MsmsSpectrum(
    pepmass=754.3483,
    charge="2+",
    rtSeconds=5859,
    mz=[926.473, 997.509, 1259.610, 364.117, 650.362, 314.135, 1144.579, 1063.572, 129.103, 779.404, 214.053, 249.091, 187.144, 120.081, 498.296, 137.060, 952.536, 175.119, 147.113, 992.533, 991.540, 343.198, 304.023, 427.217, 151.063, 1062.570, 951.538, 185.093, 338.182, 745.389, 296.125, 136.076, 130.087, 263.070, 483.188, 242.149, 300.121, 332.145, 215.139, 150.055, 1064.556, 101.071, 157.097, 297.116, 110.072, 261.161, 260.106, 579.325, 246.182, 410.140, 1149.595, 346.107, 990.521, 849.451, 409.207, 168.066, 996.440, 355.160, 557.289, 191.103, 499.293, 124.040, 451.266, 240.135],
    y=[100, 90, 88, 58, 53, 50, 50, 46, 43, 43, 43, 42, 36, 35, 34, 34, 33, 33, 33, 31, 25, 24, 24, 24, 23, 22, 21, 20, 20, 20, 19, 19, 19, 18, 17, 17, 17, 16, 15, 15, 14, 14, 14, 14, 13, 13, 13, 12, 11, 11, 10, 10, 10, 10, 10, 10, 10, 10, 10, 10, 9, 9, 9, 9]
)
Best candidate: TM[Oxidation]DFAFEAQIYR - 99%
Precursor mass error: +0.5 ppm
Explained intensity: 46%
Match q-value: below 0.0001
Organism: Helicobacter cinaedi
Observed mass: 1506.682 Da
Order not fixed by the main ion series: T1-M2
Assigned peaks: 926.473 is y(7), 997.509 is y(8), 1259.610 is y(10), 364.117 is b(3), 650.362 is y(5), 1144.579 is y(9), 779.404 is y(6), 249.091 is b(2), 120.081 is F immonium, 175.119 is y(1), 185.093 is b(2)-CH4SO, 338.182 is y(2), 136.076 is Y immonium, 263.070 is int(M[Oxidation]D), 242.149 is int(QI), 300.121 is b(3)-CH4SO, 101.071 is Q immonium, 579.325 is y(4), 410.140 is int(M[Oxidation]DF), 346.107 is b(3)-H2O, 451.266 is y(3)

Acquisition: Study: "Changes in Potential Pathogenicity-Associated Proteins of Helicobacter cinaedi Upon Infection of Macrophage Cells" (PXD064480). The sample was prepared from Helicobacter cinaedi CCUG 18818 = ATCC BAA-847. Recorded for this sample: strain: ATCC BAA-847. Digest: trypsin. Instrument: Q Exactive HF.